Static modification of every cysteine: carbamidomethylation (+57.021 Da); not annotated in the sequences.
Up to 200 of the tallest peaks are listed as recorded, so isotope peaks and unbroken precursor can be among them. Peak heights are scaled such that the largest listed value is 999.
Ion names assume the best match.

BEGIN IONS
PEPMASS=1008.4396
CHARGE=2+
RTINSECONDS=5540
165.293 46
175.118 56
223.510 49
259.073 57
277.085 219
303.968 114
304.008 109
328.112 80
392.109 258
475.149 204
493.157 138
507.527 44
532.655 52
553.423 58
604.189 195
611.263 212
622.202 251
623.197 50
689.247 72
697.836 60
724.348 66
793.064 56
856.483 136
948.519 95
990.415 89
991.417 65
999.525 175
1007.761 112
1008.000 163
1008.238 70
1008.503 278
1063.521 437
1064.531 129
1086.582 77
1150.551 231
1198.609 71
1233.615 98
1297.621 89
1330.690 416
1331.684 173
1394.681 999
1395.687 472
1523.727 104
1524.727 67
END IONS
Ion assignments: 175.118 y(1), 611.263 y(5), 724.348 y(6), 1063.521 y(9), 1150.551 y(10), 1297.621 y(11), 1394.681 y(12), 697.836 y(12) 2+, 1523.727 y(13), 277.085 b(2), 392.109 b(3), 493.157 b(4), 622.202 b(5), 999.525 y(9)-CH4SO, 259.073 b(2)-H2O, 328.112 b(3)-CH4SO, 475.149 b(4)-H2O, 604.189 b(5)-H2O, 1064.531 y(9) isotope, 1395.687 y(12) isotope, 1524.727 y(13) isotope
Match: M[+15.9949]EDTEPFSPELLSAM[+15.9949]MR (50%); M[+15.9949]EDTEPFSPELLSAMM[+15.9949]R (45%)
The site of the modification is ambiguous.
Source protein: Guanine nucleotide-binding protein G(o) subunit alpha (GNAO1, P08239)

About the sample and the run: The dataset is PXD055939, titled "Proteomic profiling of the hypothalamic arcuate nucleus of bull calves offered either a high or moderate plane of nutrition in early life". Sample origin: Bos taurus. Protease: trypsin. For these measurements the instrument was Q Exactive HF and fragmentation was done by HCD.